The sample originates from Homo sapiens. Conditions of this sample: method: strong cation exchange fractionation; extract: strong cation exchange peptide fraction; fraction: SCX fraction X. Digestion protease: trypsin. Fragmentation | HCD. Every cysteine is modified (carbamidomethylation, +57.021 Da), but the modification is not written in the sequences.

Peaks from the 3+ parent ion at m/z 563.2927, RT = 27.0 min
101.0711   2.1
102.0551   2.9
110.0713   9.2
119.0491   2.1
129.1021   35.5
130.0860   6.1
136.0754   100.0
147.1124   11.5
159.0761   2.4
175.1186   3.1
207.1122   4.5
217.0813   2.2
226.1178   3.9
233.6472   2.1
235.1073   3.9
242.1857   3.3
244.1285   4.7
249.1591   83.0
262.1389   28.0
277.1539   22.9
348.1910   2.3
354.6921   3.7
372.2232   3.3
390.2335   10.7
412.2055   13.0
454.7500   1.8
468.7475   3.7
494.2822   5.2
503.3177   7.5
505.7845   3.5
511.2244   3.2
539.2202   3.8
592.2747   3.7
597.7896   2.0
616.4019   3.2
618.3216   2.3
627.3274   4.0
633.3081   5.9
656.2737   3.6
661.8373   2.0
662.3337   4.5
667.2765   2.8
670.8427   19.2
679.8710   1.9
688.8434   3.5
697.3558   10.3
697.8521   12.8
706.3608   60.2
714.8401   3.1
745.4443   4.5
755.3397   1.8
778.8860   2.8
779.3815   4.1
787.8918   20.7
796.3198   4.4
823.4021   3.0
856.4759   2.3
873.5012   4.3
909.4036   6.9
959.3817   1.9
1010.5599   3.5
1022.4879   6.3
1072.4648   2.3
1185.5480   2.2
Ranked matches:
  LYASENHQEILKDK (firm, 99%)
PTMs: none
Elemental formula: C74H118N20O25
Share of listed intensity explained: 84%
Bond coverage: 12 of 13
Ion assignments:
101.0711   2.1 [Q immonium]
102.0551   2.9 [E immonium]
110.0713   9.2 [H immonium]
119.0491   2.1 [?]
129.1021   35.5 [y1-H2O]
130.0860   6.1 [y1-NH3]
136.0754   100.0 [Y immonium]
147.1124   11.5 [y1]
159.0761   2.4 [int AS]
175.1186   3.1 [?]
207.1122   4.5 [int YA-CO]
217.0813   2.2 [int SE]
226.1178   3.9 [?]
233.6472   2.1 [?]
235.1073   3.9 [int YA]
242.1857   3.3 [int LK]
244.1285   4.7 [y2-H2O]
249.1591   83.0 [a2]
262.1389   28.0 [y2]
277.1539   22.9 [b2]
348.1910   2.3 [b3]
354.6921   3.7 [?]
372.2232   3.3 [y3-H2O]
390.2335   10.7 [y3]
412.2055   13.0 [?]
454.7500   1.8 [?]
468.7475   3.7 [?]
494.2822   5.2 [?]
503.3177   7.5 [y4]
505.7845   3.5 [y8++]
511.2244   3.2 [?]
539.2202   3.8 [?]
592.2747   3.7 [?]
597.7896   2.0 [?]
616.4019   3.2 [y5]
618.3216   2.3 [y10-H2O++]
627.3274   4.0 [y10++]
633.3081   5.9 [?]
656.2737   3.6 [?]
661.8373   2.0 [y11-H2O++]
662.3337   4.5 [y11-NH3++]
667.2765   2.8 [?]
670.8427   19.2 [y11++]
679.8710   1.9 [?]
688.8434   3.5 [?]
697.3558   10.3 [y12-H2O++]
697.8521   12.8 [y12-NH3++]
706.3608   60.2 [y12++]
714.8401   3.1 [?]
745.4443   4.5 [y6]
755.3397   1.8 [?]
778.8860   2.8 [y13-H2O++]
779.3815   4.1 [y13-NH3++]
787.8918   20.7 [y13++]
796.3198   4.4 [?]
823.4021   3.0 [?]
856.4759   2.3 [y7-NH3]
873.5012   4.3 [y7]
909.4036   6.9 [?]
959.3817   1.9 [?]
1010.5599   3.5 [y8]
1022.4879   6.3 [?]
1072.4648   2.3 [b9]
1185.5480   2.2 [b10]